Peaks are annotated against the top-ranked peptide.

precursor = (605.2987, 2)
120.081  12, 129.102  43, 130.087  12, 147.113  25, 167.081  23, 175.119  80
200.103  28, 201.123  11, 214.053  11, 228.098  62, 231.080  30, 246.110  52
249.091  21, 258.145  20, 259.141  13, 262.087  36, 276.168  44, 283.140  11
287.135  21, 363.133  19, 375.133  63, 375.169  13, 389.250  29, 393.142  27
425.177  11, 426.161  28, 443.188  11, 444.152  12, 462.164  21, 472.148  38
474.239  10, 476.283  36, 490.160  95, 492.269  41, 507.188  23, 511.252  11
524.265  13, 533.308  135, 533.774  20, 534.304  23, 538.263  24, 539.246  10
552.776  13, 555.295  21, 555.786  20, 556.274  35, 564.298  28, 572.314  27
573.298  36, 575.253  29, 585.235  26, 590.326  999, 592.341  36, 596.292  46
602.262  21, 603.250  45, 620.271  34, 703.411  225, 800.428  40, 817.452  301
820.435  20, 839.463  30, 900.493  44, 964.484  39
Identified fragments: y1 175.12, y2 276.17, y3 389.25, y4 476.28, y5 533.31, y6 590.33, y7 703.41, y8 817.45, y9 964.48, b3 246.11, b4 393.14, b5 507.19, b6 620.27, y2-NH3 259.14, y6-H2O 572.31, y6-NH3 573.30, y8-NH3 800.43, y9-CH4SO 900.49, y9-NH3++ 474.24, y10-H2O++ 524.27, y11-H2O++ 552.78, b3-H2O 228.10, b4-H2O 375.13, b5-CH4SO 443.19, b5-NH3 490.16, b6-CH4SO 556.27, b6-H2O 602.26, b6-NH3 603.25, precursor-H2O++ 596.29, internal SL 201.12, internal TM(ox)-H2O 231.08, internal TM(ox) 249.09, internal GSL 258.15, internal M(ox)N 262.09, internal TM(ox)N 363.13, internal M(ox)NL 375.17
Possible peptides: {"SGTM(ox)NLGGSLTR": 0.99}
Mass error: +0.8 ppm
Cleavages seen: 9 of 11
Source protein: F-actin-capping protein subunit beta (CAPZB, P47756)
Observed mass: 1208.583 Da
Residues the ladder does not order: S1-T3

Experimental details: Taxonomy: Homo sapiens. The method of fragmentation was HCD.